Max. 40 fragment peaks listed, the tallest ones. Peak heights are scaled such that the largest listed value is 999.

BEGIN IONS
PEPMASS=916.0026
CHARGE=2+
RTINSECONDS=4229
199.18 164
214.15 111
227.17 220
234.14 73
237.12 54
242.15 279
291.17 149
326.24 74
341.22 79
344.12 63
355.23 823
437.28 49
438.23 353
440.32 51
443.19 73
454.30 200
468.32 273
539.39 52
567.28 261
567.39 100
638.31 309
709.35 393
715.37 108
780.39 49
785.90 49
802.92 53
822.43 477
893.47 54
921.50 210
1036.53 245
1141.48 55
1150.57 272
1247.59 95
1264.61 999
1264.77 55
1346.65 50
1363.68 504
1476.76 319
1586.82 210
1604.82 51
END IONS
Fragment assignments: y2 +SK 234.14, y3 +G 291.17, y4 +F 438.23, y5 +E 567.28, y6 +A 638.31, y7 +A 709.35, y8 +L 822.43, y9 +V 921.50, y10 +D 1036.53, y11 +N 1150.57, y12 +N 1264.61, y13 +V 1363.68, y14 +L 1476.76, y15 +Q 1604.82, y15²⁺ 802.92, b2 +IL 227.17, b3 +Q 355.23, b4 +L 468.32, b5 +V 567.39, y12-NH3 1247.59, y13-NH3 1346.65, y15-H2O 1586.82, b8-NH3 893.47, a2 199.18, a4 440.32, a5 539.39, LQ-CO internal 214.15, LQ internal 242.15, QLV internal 341.22, NND internal 344.12, VNND internal 443.19, LQLV internal 454.30
Putative peptide: ILQLVNNDVLAAEFGSK
Match probability: 0.99
Lower-ranked matches: none found
PTMs: none
Chemical formula: C82H135N21O26
Theoretical neutral mass: 1829.9887 Da
Intensity explained: 94%
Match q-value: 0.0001

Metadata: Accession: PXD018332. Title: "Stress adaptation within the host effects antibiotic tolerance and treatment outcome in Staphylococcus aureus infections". The biological source of the sample is Staphylococcus aureus. Experimental condition: extract: insoluble protein fraction, trypsin digest. Proteins were proteolysed with trypsin. These spectra were measured on Q Exactive.